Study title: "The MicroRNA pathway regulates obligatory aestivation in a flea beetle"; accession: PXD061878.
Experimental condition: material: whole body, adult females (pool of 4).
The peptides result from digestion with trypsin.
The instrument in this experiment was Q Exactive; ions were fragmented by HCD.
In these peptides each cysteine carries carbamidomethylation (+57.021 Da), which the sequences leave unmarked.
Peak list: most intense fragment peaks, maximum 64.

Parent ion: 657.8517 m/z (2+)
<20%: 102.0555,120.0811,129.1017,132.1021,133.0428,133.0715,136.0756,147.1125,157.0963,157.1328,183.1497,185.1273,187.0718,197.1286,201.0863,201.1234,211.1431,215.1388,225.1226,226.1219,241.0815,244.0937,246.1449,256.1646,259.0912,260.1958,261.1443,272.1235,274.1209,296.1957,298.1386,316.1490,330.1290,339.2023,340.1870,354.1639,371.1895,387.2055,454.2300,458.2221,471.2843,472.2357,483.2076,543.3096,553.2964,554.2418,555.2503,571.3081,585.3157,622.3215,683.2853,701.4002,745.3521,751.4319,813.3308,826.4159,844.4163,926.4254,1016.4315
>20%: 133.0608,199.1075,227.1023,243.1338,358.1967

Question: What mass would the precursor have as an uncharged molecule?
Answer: It comes to 1313.689 Da, via (m/z − 1.00728) × 2.

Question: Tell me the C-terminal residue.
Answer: Leucine or isoleucine [L/I].

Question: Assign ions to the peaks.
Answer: y(1) at 132.1021, y(2) at 261.1443, y(3) at 358.1967, y(4) at 471.2843, b(2) at 157.0963, b(3) at 256.1646, b(4) at 371.1895, b(5) at 458.2221, b(6) at 571.3081, b(8) at 844.4163, y(2)-H2O at 243.1338, y(3)-H2O at 340.1870, b(6)-H2O at 553.2964, b(8)-H2O at 826.4159, a(2) at 129.1017, a(6) at 543.3096, internal-GVD at 272.1235, internal-DSI-H2O at 298.1386, internal-DSI at 316.1490, internal-ILC at 387.2055, E immonium at 102.0555, C(cam) immonium at 133.0428

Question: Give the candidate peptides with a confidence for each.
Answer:
1) VGVDSILCLPEL (0.99)

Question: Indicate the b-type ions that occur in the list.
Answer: b2, b3, b4, b5, b6 and b8.